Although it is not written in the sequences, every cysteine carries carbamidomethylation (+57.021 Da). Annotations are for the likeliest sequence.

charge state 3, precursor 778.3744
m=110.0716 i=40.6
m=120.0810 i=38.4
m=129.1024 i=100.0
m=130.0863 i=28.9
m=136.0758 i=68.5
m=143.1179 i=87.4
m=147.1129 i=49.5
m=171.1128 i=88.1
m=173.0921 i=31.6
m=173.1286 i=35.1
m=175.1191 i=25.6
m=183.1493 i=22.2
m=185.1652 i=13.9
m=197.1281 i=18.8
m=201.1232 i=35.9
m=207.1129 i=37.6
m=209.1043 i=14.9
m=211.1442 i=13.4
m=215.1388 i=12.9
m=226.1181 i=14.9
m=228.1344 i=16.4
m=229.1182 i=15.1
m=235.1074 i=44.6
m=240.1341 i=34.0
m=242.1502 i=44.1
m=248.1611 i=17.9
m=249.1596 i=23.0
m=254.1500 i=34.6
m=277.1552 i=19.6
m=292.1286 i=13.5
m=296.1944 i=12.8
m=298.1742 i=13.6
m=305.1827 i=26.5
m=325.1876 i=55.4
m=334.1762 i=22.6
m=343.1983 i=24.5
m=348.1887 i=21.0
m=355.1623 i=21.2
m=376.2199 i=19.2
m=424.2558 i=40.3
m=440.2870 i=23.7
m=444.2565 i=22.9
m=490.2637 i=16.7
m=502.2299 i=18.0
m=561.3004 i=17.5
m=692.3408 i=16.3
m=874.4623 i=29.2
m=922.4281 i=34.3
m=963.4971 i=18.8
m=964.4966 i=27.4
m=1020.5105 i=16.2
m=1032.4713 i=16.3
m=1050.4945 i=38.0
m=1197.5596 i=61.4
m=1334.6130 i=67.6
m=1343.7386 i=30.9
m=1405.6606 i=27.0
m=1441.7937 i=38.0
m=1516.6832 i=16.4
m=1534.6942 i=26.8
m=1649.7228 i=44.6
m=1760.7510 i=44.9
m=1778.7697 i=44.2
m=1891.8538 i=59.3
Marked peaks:
y1-H2O 129.1024
b2 171.1128
a2 143.1179
y12 1334.6130
y11 1197.5596
y17 1891.8538
b4-H2O 325.1876
y1 147.1129
y16-H2O 1760.7510
y15 1649.7228
y16 1778.7697
b3 242.1502
immonium H 110.0716
b5-H2O 424.2558
immonium F 120.0810
y10 1050.4945
internal TV 201.1232
internal TV-CO 173.1286
y9 922.4281
internal AT 173.0921
y1-NH3 130.0863
y13 1405.6606
y14 1534.6942
y3 305.1827
b4 343.1983
y4 376.2199
y2 248.1611
y6 561.3004
y5 490.2637
y14-H2O 1516.6832
y7 692.3408
y10-H2O 1032.4713
internal AH 209.1043
Candidate sequences:
1) GLATVIEN(deam)EAHFQTEMANAGTK, 0.98
Mods: deamidation on N8 | Precursor mass error: +0.4 ppm | Matched intensity: 64% | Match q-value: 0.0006 | Protein: SFRICE_000812 (LOC118262944, A0A2H1VHQ7) | Species: Spodoptera frugiperda | Observed mass: 2332.101 Da

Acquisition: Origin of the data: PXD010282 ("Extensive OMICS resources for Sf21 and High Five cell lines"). The study covers Spodoptera frugiperda and Trichoplusia ni. The sample: strain: Sf21; material: cells; extract: tryptic peptides, high pH reversed-phase prefractionated; method: MaxQuant Andromeda peak list, HCD FTMS. The protease here was trypsin. Note that fragments of known charge are reported as if singly charged.